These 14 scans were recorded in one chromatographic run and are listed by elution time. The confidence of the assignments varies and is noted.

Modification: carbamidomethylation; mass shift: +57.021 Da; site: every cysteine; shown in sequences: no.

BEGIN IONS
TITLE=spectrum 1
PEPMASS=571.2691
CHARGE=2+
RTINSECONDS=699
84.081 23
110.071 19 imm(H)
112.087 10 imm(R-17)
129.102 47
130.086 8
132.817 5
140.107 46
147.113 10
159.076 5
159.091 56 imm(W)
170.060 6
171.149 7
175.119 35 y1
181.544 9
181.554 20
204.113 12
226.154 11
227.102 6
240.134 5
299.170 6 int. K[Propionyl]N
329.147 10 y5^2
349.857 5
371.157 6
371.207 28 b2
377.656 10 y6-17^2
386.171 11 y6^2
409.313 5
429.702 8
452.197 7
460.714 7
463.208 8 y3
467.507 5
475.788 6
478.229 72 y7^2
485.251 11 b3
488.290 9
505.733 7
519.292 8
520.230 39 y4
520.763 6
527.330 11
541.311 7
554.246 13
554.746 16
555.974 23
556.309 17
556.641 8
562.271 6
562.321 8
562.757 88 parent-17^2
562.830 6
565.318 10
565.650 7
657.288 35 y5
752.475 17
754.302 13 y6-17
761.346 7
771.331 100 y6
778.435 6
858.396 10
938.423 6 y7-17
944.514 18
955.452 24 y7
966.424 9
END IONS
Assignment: WK[Propionyl]NHGCQR
Conf.: highly likely
Formula: C48H72N18O13S
Intensity explained: 54%
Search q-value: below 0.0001
Residues whose order the peaks leave open: C6-Q7

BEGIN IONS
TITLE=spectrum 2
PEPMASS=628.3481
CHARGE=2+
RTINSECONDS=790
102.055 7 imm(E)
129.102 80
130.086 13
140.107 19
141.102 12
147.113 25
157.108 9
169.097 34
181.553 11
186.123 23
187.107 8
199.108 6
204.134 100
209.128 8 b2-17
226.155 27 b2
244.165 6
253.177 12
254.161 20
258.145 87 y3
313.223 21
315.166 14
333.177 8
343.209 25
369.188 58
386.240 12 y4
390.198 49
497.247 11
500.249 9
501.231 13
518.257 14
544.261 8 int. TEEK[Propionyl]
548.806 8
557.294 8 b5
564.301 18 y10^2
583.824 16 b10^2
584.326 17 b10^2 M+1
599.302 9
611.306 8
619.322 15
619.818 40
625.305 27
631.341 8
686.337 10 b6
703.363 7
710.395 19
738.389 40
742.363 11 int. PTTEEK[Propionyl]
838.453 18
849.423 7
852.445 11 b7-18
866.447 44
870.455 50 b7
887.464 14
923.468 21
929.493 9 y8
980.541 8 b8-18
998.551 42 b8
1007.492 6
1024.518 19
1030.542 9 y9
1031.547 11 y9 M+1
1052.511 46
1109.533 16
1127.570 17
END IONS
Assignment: KPTTEEK[Propionyl]KPAA
Conf.: highly likely
Formula: C55H94N14O19
Intensity explained: 27%
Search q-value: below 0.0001
Residues whose order the peaks leave open: T4-E5, P9-A10

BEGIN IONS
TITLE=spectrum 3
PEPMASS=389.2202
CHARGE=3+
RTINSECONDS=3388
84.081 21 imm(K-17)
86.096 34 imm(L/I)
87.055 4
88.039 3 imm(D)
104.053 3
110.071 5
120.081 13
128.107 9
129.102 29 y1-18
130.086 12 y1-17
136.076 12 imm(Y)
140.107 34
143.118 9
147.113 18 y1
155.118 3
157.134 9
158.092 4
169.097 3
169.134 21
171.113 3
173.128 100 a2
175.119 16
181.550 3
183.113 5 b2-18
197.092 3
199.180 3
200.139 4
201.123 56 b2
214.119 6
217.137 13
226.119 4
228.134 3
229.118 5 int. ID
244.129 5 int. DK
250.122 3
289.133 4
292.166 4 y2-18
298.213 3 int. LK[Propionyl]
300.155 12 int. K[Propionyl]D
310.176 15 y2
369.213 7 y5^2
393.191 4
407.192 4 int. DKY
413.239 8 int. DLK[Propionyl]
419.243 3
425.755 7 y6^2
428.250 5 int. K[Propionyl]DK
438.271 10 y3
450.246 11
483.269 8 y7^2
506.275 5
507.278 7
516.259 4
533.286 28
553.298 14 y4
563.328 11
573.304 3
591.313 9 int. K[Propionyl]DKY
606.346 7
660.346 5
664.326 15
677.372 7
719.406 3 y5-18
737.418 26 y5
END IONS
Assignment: SIDLK[Propionyl]DKYK
Conf.: highly likely
Formula: C53H88N12O17
Intensity explained: 60%
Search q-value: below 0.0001
Residues whose order the peaks leave open: S1-I2

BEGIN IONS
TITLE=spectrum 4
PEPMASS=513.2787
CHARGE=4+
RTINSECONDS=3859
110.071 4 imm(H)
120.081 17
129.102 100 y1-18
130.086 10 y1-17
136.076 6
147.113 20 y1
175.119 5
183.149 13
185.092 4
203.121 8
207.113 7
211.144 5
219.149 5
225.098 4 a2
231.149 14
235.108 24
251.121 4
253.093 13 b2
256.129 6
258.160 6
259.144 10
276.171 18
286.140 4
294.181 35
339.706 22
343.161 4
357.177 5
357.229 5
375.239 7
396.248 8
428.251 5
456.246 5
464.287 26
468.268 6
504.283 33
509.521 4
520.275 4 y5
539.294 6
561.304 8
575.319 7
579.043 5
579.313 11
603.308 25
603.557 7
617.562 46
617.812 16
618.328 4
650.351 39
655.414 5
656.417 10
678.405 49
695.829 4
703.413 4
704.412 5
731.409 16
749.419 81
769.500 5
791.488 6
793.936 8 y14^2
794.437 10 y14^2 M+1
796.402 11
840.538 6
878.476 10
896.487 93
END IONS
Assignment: DHPLPEVAHVK[Propionyl]HLSASQK at M+1
Conf.: less likely

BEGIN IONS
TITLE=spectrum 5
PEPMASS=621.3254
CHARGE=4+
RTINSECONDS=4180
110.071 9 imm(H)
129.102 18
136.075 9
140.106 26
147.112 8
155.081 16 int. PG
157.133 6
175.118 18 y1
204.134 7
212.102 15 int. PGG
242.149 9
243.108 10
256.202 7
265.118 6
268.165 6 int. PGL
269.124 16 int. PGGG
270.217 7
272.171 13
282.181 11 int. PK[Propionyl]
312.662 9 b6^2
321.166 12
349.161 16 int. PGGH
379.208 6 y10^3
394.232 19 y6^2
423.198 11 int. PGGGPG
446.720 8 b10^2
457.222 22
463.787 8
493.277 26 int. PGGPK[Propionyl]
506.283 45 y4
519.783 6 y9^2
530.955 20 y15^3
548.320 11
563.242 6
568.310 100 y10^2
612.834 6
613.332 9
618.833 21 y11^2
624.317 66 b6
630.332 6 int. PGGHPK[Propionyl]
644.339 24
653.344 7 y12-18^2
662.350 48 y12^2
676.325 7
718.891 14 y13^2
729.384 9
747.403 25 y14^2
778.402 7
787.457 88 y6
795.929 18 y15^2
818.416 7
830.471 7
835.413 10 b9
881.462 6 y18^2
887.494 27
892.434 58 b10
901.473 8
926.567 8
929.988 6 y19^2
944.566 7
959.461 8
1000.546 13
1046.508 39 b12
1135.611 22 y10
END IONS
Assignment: MPGGPK[Propionyl]PGGGPGLSTPGGHPK[Propionyl]PPHR
Conf.: less likely

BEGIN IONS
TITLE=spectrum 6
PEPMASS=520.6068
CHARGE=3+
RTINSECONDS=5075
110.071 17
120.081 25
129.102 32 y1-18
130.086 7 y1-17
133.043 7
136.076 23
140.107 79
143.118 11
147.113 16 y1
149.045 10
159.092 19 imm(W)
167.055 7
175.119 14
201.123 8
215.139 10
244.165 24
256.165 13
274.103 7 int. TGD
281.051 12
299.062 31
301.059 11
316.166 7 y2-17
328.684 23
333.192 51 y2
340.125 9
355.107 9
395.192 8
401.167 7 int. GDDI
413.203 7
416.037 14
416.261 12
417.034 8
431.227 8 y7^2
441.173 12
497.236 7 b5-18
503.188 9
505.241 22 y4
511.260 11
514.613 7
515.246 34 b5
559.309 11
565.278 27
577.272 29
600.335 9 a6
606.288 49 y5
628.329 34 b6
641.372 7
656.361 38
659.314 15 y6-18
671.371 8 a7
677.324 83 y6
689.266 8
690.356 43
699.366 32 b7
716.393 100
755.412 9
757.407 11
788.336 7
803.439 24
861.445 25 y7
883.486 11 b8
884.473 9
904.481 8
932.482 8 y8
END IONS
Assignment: KVGDDIAK[Propionyl]ATGDWK
Conf.: highly likely
Formula: C69H110N18O23
Intensity explained: 39%
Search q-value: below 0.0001
Residues whose order the peaks leave open: K1-D5, G11-D12

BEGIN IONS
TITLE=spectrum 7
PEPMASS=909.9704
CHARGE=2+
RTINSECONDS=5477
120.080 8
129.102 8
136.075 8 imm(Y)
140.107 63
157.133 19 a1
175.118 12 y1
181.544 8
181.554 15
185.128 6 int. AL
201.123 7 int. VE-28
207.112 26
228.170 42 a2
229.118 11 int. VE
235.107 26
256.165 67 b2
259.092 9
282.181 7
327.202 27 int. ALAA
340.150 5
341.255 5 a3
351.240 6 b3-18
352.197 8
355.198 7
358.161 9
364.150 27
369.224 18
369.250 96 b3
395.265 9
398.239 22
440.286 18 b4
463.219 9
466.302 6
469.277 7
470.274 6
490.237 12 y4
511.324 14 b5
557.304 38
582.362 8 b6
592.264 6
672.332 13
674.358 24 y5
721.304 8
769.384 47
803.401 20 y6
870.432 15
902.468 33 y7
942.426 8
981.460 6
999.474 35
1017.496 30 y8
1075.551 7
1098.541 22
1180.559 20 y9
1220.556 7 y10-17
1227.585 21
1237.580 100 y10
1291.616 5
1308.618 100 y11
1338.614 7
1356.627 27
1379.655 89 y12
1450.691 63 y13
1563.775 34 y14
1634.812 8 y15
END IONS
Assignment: K[Propionyl]ALAAAGYDVEK[Propionyl]NNSR
Conf.: highly likely
Other candidates: [Propionyl]-KALAAAGYDVEK[Propionyl]NNSR [less likely]
Localization is not certain.
Formula: C78H127N23O27
Intensity explained: 61%
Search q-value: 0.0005
Residues whose order the peaks leave open: N13-S15

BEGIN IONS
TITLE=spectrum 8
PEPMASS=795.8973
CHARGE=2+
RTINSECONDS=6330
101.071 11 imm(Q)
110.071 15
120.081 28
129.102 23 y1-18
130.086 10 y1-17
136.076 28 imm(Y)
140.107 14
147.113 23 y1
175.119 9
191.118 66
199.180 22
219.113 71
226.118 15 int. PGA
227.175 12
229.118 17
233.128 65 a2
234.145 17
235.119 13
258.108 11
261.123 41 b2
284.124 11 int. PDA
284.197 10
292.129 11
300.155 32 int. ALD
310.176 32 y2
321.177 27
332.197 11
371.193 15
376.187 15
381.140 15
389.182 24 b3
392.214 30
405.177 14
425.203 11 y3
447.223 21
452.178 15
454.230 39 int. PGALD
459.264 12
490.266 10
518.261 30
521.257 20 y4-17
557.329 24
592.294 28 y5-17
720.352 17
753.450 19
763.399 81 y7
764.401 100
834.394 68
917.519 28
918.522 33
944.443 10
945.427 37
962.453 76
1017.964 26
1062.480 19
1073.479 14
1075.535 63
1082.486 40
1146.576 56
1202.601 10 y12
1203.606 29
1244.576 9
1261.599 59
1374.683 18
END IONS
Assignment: PYQGPDAVPGALDYK
Conf.: more likely than not

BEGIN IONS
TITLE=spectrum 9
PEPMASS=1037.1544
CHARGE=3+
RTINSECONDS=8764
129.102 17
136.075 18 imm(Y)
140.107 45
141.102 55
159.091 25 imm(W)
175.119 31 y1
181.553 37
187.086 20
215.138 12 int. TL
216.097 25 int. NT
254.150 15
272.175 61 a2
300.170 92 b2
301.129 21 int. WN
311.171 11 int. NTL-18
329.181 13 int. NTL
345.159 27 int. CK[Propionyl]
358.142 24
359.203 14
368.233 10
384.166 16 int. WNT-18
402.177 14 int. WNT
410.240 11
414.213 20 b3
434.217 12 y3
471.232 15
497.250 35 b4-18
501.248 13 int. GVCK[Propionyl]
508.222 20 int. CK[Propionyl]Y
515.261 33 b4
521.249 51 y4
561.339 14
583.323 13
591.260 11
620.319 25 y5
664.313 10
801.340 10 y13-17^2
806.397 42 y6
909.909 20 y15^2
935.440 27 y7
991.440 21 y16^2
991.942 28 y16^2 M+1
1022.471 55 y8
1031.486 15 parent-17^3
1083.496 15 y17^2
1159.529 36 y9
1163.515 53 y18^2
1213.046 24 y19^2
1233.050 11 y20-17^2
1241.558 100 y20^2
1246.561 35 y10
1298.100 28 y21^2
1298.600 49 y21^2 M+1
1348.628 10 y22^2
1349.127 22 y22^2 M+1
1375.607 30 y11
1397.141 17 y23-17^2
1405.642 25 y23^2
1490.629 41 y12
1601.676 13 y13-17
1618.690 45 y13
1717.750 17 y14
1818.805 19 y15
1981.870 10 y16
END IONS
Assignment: LWNTLGVCK[Propionyl]YTVQDESHSEWVSCVR
Conf.: highly likely
Formula: C136H205N37O43S2
Intensity explained: 82%
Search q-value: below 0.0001
Residues whose order the peaks leave open: L1-W2, C23-V24

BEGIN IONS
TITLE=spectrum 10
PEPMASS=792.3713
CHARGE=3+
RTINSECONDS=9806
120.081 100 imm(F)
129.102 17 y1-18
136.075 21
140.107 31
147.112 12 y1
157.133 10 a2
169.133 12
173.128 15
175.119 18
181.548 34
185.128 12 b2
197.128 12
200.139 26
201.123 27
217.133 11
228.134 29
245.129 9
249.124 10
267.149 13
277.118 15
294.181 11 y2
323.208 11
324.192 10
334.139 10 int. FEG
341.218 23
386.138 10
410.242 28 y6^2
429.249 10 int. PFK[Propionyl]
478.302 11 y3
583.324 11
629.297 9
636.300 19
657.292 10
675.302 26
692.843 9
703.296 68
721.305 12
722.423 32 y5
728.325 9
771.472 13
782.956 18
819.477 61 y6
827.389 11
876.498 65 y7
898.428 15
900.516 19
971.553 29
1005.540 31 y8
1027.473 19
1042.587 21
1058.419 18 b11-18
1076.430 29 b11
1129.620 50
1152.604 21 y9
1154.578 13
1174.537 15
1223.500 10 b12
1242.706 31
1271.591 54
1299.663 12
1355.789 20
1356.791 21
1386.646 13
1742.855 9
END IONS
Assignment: LATGSDDNCAAFFEGPPFK[Propionyl]FK
Conf.: highly likely
Formula: C109H155N25O33S
Intensity explained: 35%
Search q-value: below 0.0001
Residues whose order the peaks leave open: L1-A2, T3-A11, P17-F18

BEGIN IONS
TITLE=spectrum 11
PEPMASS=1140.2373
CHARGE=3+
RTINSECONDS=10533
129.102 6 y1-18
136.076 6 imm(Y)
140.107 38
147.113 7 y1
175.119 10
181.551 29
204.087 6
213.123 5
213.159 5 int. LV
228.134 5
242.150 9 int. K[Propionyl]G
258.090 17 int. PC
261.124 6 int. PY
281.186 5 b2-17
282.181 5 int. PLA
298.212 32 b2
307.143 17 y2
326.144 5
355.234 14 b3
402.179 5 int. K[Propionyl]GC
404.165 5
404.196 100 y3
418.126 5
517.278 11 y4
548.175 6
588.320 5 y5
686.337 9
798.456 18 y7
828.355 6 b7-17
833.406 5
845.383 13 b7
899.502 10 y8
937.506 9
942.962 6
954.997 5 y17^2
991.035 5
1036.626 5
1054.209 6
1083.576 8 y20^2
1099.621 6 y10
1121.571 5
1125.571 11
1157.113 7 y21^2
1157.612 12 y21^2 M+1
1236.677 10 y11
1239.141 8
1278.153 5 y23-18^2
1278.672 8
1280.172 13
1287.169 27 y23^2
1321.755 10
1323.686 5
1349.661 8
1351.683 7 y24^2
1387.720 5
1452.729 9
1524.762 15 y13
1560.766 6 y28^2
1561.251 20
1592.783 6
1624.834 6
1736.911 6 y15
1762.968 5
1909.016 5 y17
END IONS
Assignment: LK[Propionyl]GCSNEPYFGSLTALVCQHSITPLALPCK at M+1
Conf.: highly likely
Formula: C151H241N39O45S3
Intensity explained: 60%
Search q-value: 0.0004
Residues whose order the peaks leave open: L1-K2, C4-N6, P8-Y9, G11-L13, T14-A15, L16-V17, C18-Q19, S21-I22, P24-L25

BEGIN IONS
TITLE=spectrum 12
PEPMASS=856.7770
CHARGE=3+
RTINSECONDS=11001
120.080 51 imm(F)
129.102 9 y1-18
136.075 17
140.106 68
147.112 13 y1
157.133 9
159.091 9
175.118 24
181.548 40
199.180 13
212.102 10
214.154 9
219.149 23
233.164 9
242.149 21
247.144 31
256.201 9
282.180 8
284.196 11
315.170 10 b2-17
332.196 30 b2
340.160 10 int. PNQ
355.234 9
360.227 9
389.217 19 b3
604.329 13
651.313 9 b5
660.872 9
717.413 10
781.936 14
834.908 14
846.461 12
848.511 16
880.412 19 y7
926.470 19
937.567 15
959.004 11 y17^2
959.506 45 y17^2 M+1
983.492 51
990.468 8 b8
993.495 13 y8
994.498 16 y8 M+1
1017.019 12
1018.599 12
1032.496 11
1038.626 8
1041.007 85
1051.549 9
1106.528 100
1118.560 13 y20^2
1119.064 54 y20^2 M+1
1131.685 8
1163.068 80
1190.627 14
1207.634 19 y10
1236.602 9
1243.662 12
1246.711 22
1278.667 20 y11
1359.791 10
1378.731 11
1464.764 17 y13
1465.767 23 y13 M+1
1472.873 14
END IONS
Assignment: FK[Propionyl]GFDPNQLSVATLLFEGDREK at M+1
Conf.: about even

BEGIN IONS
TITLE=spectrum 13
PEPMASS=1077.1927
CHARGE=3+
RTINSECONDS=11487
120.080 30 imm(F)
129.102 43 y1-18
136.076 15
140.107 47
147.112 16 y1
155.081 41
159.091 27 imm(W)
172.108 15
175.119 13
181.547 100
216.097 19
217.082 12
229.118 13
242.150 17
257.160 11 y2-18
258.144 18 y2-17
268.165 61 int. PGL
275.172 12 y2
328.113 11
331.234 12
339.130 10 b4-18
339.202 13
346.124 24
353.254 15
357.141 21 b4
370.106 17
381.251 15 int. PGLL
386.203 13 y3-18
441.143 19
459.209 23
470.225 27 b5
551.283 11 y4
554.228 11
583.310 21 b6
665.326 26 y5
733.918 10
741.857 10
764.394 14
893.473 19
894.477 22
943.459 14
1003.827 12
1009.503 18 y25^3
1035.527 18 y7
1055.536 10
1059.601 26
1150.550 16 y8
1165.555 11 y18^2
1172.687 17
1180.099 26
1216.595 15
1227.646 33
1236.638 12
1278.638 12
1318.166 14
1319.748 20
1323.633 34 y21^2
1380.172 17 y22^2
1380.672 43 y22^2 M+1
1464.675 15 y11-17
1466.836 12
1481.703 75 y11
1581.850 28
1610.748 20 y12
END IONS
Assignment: SDPGLLTNTMDVFVKEPSFDWK[Propionyl]NFEQK at M+1
Conf.: about even

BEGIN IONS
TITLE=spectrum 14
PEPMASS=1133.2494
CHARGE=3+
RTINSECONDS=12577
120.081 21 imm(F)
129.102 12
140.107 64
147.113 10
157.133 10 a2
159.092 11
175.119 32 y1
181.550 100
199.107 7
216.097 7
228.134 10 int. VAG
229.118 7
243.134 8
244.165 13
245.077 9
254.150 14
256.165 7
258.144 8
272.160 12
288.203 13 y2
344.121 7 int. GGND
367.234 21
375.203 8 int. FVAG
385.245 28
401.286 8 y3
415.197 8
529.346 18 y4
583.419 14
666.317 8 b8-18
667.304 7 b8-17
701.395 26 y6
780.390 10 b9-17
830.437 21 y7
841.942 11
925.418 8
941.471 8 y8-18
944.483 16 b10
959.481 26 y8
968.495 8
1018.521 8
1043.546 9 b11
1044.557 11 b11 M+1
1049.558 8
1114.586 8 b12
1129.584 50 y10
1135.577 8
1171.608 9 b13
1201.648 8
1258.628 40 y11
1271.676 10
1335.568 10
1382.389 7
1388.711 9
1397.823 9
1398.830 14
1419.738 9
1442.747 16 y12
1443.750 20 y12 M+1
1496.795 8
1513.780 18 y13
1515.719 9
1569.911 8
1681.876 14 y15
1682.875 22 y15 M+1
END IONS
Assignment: LAGGNDVGIFVAGVLEDSPAAK[Propionyl]EGLEEGDQILR at M+2
Conf.: highly likely
Formula: C148H239N39O52
Intensity explained: 48%
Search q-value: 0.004
Residues whose order the peaks leave open: L1-F10, V14-S18, P19-A20, G24-L25, G28-D29

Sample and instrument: The study covers Escherichia coli and Homo sapiens. Recorded for this sample: strain: A549; material: cells; treatment: 4% formaldehyde fixation; dose: 1 mM labeling reagent; time: 30 min labeling; medium: Ham's F-12K with 10% FBS. Digestion enzyme: trypsin. Acquisition: HCD on Orbitrap Eclipse.